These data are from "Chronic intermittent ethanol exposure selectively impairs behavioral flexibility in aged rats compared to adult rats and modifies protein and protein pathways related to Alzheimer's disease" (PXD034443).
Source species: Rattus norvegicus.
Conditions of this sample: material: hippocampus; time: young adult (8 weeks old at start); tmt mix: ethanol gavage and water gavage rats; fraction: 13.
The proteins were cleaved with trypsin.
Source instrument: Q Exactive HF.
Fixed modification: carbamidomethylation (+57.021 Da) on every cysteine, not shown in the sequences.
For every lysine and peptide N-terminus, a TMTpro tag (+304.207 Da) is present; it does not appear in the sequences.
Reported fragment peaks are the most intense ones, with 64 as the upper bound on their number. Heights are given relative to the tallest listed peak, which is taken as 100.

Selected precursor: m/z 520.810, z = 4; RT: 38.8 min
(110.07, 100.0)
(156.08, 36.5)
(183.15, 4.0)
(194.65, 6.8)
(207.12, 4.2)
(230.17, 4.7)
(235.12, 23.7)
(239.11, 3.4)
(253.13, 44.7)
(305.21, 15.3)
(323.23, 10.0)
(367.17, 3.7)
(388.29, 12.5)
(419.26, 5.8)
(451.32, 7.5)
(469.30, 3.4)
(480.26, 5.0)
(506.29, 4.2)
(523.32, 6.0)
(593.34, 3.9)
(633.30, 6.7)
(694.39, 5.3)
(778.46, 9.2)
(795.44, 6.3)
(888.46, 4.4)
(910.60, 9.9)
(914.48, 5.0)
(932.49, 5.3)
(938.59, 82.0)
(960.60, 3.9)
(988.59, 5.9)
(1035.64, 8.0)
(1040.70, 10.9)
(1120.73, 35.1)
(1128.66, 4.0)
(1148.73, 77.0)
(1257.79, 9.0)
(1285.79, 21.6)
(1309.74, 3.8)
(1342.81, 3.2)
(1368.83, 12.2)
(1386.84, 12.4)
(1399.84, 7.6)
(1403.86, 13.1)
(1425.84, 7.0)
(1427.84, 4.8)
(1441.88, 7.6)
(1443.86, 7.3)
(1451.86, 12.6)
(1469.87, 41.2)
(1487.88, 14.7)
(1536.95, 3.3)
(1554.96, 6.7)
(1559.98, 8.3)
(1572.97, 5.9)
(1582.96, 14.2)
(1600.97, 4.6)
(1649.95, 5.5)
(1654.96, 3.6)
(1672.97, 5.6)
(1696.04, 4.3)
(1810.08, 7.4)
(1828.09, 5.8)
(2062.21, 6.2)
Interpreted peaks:
110.07: immonium H
938.59: b3
1148.73: b5
253.13: y2
1469.87: b8-H2O
156.08: y1
1120.73: a5
235.12: y2-H2O
1285.79: b6
305.21: cleaved tag
1487.88: b8
1582.96: b9-H2O
1386.84: b7
1368.83: b7-H2O
910.60: a3
1257.79: a6
1035.64: b4
1810.08: b11-H2O
795.44: y7
1572.97: a9
1828.09: b11
419.26: b1
694.39: y6
932.49: y8
914.48: y8-H2O
480.26: y4
1600.97: b9
1696.04: b10-H2O
506.29: b2
593.34: y5
367.17: y3
239.11: int HT
First choice: NSKPIHTTILNPH (99%)
PTMs: only the fixed ones | Chemical formula: C81[13C]14H156N22[15N]4O25 | Share of listed intensity explained: 75% | Bonds covered: 12 of 12 | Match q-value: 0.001 | Measured neutral mass: 2079.211 Da | Peptide ends: one end was not made by the enzyme | Residues the ladder does not order: none